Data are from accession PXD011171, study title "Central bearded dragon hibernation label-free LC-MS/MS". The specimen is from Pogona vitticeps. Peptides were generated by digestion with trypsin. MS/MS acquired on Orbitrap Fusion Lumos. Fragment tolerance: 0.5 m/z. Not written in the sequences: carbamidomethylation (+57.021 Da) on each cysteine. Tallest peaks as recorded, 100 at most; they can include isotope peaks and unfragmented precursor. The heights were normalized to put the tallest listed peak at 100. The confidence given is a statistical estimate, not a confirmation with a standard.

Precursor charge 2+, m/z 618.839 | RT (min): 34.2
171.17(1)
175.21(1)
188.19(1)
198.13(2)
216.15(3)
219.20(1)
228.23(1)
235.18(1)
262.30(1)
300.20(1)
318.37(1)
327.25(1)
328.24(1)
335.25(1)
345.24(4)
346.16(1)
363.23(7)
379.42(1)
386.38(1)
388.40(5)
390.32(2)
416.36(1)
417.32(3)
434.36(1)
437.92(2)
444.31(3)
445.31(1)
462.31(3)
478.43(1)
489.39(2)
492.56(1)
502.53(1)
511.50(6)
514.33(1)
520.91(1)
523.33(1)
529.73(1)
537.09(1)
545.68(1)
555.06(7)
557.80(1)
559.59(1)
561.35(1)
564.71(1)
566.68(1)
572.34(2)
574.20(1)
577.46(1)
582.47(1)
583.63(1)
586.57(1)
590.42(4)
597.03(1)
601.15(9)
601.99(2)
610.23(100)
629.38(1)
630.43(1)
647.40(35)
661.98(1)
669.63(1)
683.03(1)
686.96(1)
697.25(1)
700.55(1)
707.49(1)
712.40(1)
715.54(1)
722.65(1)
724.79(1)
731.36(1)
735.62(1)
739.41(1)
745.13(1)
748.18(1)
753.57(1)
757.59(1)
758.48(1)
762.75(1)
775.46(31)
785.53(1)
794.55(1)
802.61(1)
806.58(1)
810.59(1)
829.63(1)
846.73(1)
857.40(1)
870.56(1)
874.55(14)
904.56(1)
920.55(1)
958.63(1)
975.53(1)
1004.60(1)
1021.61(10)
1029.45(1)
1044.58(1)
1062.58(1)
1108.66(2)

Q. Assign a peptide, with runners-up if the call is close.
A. QSFVKGTVQSR (almost certain)

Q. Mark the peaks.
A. 216.15 is b2 | 345.24 is b3-H2O | 363.23 is b3 | 388.40 is y7++ | 437.92 is y8++ | 444.31 is b4-H2O | 462.31 is b4 | 489.39 is y4 | 511.50 is y9++ | 555.06 is y10++ | 610.23 is p-H2O++ | 647.40 is y6 | 775.46 is y7 | 874.55 is y8 | 1021.61 is y9 | 1108.66 is y10

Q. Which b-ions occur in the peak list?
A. b2, b3 and b4.

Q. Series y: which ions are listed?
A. y4, y6, y7, y8, y9 and y10.

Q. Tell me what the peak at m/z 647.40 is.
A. Peak at m/z 647.40, assigned y6: the last 6 residues (GTVQSR), charge 1+.